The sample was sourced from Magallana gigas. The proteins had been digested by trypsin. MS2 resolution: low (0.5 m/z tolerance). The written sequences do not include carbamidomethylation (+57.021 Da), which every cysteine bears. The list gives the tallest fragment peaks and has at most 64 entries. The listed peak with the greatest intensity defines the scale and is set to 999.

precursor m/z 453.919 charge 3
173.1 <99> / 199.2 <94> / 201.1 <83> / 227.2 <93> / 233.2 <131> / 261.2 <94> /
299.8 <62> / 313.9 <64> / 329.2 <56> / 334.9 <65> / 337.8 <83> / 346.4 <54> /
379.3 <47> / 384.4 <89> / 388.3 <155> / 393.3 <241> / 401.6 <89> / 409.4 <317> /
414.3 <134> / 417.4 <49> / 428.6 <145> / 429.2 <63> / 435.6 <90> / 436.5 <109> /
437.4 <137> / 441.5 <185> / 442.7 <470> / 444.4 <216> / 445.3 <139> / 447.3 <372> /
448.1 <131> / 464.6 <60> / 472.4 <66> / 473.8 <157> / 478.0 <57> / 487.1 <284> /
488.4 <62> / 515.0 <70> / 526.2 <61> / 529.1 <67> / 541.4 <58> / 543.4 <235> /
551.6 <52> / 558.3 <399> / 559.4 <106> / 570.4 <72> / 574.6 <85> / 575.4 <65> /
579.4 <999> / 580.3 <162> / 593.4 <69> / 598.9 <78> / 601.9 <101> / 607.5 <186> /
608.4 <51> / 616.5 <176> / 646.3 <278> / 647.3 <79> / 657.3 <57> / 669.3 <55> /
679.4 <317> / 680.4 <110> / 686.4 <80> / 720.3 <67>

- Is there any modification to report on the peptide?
  No.

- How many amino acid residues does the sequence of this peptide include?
  Residues: 11.

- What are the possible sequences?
  KREEMQAVLQK (prob. 0.99)

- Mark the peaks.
  y5 at 558.3 | y7^2 at 409.4 | b8^2 at 487.1 | b4 or b9^2 at 543.4 | b10^2 or y10-H2O^2 at 607.5 | y10^2 at 616.5 | y8^2 at 473.8 | y3 at 388.3 | b7^2 at 437.4 | b3 at 414.3 | y5 iso1 at 559.4 | b5^2 at 337.8 | y6 at 686.4 | y5-NH3 at 541.4 | b5-NH3 at 657.3

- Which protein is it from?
  Large ribosomal subunit protein eL36 (A0A8W8I5V2), residues 109 to 119 (other genes whose proteins hold it: 1).

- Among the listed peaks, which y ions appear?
  y3, y5, y6, y7, y8 and y10.